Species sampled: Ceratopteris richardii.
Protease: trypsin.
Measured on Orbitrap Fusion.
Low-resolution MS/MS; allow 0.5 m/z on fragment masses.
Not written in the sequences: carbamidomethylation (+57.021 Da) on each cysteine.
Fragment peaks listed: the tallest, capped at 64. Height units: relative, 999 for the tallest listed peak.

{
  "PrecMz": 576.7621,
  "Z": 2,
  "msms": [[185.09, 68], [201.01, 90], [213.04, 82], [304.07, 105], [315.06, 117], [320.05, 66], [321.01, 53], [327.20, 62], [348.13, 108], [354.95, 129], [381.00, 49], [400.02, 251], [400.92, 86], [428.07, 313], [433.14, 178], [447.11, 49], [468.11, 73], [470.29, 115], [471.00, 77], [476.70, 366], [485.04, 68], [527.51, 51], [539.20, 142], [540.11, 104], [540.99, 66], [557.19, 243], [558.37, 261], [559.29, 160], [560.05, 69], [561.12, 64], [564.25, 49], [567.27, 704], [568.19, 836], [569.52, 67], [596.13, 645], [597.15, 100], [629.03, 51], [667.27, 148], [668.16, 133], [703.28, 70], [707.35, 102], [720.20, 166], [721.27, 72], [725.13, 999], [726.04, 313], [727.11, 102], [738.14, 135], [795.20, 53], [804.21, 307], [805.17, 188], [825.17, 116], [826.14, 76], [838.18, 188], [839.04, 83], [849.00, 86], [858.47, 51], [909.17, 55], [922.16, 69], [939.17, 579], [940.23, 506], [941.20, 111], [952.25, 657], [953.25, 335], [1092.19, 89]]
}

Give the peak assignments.
201.01 b2; 304.07 y2; 315.06 b3; 428.07 b4; 433.14 y3; 476.70 y7(2+); 539.20 b5-18; 557.19 b5; 567.27 precursor-18(2+); 596.13 y4; 597.15 y4 iso1; 703.28 b6-17; 720.20 b6; 721.27 b6 iso1; 725.13 y5; 726.04 y5 iso1; 838.18 y6; 839.04 y6 iso1; 849.00 b7; 952.25 y7; 953.25 y7 iso1

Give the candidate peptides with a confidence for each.
AENIEYEER 99%

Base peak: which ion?
m/z: 725.13 | Ion: y5 | Description: the last 5 residues (EYEER), charge 1+

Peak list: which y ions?
y2, y3, y4, y5, y6 and y7.

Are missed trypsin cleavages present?
Missed cleavages: none.